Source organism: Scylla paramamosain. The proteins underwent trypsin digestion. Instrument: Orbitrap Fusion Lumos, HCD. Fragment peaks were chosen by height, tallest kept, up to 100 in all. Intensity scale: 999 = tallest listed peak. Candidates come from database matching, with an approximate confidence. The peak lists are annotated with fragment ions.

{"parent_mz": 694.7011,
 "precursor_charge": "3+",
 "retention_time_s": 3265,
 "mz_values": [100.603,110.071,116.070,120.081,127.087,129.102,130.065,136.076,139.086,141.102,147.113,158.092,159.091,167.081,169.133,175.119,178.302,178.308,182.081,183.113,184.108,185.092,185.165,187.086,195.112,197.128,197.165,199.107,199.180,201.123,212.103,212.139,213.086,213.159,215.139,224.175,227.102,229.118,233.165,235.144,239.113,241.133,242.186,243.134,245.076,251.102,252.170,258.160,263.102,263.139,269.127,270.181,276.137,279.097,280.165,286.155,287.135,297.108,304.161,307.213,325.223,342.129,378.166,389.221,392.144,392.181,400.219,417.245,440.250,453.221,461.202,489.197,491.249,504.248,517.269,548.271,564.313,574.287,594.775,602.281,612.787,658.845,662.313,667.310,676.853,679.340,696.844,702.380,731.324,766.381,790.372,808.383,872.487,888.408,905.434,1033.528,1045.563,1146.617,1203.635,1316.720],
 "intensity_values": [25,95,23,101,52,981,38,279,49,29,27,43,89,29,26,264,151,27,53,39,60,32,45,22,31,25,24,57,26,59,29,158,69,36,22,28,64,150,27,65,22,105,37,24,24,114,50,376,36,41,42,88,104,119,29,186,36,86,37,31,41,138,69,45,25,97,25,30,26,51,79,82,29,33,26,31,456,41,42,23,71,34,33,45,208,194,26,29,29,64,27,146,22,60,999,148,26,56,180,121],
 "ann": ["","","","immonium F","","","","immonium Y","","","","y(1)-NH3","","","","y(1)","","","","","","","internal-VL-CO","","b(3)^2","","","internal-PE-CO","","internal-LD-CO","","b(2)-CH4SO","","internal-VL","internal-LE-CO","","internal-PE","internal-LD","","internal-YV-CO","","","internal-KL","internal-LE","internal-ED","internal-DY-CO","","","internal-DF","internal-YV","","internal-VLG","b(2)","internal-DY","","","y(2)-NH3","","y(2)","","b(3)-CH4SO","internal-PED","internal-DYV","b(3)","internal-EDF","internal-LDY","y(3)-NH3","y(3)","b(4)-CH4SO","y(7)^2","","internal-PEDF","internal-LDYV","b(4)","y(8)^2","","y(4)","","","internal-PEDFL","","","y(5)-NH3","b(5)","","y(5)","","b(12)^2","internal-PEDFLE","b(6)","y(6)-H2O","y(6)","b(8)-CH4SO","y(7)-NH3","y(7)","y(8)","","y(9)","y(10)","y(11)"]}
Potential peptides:
1. M(+15.99)KLDYVLGLKPEDFLER 0.99
Modified residues: oxidation on M1
Chemical formula: C95H152N22O28S
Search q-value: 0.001
Protein: Small ribosomal subunit protein uS4 (O3P69_014749, A0AAW0TY12)
Position in protein: 93-109
Species: Scylla paramamosain
Observed mass: 2081.081 Da